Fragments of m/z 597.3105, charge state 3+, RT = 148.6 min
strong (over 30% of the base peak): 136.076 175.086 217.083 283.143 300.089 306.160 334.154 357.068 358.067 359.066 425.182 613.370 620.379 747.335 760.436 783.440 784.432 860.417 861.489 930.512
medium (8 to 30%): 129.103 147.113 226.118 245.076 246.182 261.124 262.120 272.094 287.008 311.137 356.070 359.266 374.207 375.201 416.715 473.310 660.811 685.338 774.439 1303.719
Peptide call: N[+0.9840]ENKPYLFYFNIVK - 0.98
Modifications: deamidation on N1; Chemical formula: C87H124N18O23; Monoisotopic mass: 1788.9087 Da; Precursor error: +0.6 ppm; Explained intensity: 45%; Backbone bonds with an ion: 10 of 13; Taxon: Homo sapiens; Measured neutral mass: 1788.910 Da; Residues the ladder does not order: N1-E2, N3-K4, P5-Y6
Peak identities: {"y1+": 147.113, "y2+": 246.182, "y3+": 359.266, "y4+": 473.310, "y5+": 620.379, "y6+": 783.440, "y7+": 930.512, "y10+": 1303.719, "b2+": 245.076, "b6+": 747.335, "b7+": 860.417, "y1-H2O+": 129.103, "a2+": 217.083, "PYL internal": 374.207, "FNI internal": 375.201, "YFN internal": 425.182, "Y immonium": 136.076}

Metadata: The sample material stems from Homo sapiens. Protease used: trypsin. Ion dissociation was performed by HCD.